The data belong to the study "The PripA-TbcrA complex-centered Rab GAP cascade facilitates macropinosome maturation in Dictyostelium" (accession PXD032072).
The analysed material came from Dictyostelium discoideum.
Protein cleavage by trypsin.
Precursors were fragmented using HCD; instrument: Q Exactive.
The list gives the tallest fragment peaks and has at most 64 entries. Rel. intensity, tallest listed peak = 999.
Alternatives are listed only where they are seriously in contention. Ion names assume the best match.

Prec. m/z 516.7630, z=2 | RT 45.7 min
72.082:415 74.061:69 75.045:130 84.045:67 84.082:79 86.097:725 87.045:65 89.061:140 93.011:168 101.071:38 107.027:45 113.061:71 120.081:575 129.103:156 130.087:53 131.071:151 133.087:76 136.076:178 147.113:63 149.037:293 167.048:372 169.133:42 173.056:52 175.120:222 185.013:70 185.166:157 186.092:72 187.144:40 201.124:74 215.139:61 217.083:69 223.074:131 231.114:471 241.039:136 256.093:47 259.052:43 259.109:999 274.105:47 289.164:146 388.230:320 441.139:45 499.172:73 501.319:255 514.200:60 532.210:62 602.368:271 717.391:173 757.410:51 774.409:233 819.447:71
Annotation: {"175.120": "y1 +R", "289.164": "y2 +N", "774.409": "y6", "259.109": "b2 +[-17.0265]-QF", "84.045": "a1", "231.114": "a2", "84.082": "K-NH3 immonium", "86.097": "L/I immonium", "101.071": "Q immonium", "120.081": "F immonium"}
Peptide call: [-17.0265]-QFEKDLNR, fairly high
PTMs: cyclisation to pyroglutamate on the N-terminus | Theoretical neutral mass: 1031.5036 Da | Precursor mass error: +7.6 ppm | Bonds covered: 3 of 7 | Order not fixed by the main ion series: Q1-F2, E3-L6